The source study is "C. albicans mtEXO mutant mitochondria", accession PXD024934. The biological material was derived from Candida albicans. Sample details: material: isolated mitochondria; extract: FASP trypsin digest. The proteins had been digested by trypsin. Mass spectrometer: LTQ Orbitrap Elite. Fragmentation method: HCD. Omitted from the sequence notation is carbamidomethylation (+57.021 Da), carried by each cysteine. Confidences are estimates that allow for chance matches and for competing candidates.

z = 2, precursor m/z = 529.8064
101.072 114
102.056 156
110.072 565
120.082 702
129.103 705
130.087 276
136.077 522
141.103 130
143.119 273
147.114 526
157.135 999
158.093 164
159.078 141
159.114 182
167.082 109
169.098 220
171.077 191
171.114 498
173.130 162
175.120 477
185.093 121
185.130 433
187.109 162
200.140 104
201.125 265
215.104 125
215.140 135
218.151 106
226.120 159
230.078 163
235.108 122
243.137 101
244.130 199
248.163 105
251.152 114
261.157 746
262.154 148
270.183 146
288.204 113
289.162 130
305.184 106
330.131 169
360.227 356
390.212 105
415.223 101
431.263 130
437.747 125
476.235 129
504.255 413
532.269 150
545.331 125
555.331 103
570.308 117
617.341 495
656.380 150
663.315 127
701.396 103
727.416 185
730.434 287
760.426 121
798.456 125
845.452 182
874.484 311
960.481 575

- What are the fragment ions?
  a2 at 157.135, y1-18 at 129.103, Imm-F at 120.082, Imm-H at 110.072, y1 at 147.114, b2 at 185.130, y8 at 874.484, y1-17 at 130.087, y7 at 727.416, y6 at 656.380, y8^2 at 437.747, y3 at 305.184, y5 at 555.331

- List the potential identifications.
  {"AIFATHLASK": "90%", "AIFATHLSAK": "10%"}
Two adjacent residues could be the other way round.

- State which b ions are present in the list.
  b2.

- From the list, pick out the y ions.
  y1, y3, y5, y6, y7 and y8.

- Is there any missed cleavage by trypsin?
  Zero.

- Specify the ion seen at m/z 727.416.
  The ion observed at m/z 727.416 is y7. It represents the last 7 residues (ATHLASK), charge 1+.